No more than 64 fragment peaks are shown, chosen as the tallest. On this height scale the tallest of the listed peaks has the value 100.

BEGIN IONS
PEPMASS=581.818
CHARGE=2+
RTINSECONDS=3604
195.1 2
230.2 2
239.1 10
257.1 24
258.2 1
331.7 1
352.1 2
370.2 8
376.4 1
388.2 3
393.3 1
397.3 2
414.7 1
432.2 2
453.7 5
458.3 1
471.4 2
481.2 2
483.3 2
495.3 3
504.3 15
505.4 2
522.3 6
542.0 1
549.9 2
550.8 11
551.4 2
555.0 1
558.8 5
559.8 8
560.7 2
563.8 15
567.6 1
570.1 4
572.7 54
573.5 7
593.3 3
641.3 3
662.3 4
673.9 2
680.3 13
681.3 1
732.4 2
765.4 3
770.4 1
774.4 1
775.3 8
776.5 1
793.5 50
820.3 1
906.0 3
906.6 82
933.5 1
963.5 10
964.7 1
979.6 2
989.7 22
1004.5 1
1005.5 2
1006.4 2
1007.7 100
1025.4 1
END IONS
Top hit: (tmt)-YEASILTH (confidence 0.99)
Mods: a TMT 6/10/11-plex tag on the N-terminus
Elemental formula: C50[13C]4H84N11[15N]O16
Cleavages seen: 6 of 7
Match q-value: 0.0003
Source protein: Fibrinogen gamma chain (FGG, P02679)
Taxon: Homo sapiens
Marked peaks: b7 at 1007.7 | b6 at 906.6 | precursor-H2O 2+ at 572.7 | b5 at 793.5 | y2 at 257.1 | b2-H2O at 504.3 | b4 at 680.3 | y2-H2O at 239.1 | y3 at 370.2 | b5-H2O at 775.3 | b2 at 522.3 | b4-H2O at 662.3 | y6 at 641.3 | b3 at 593.3 | a5 at 765.4 | y4 at 483.3 | b2-H2O 13C at 505.4 | b4 13C at 681.3 | b5-H2O 13C at 776.5

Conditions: The sample was obtained from Homo sapiens. Sample details: material: bronchoalveolar lavage fluid supernatant; mixed groups: active TB pretreatment and end of treatment in one TMT set; extract: albumin and IgG depleted, C18 StageTip fractionated peptides; fraction: fraction 3. Enzyme used for proteolysis: trypsin. Which instrument and fragmentation? Orbitrap Fusion Lumos and CID. Fragment m/z values are accurate only to about 0.5.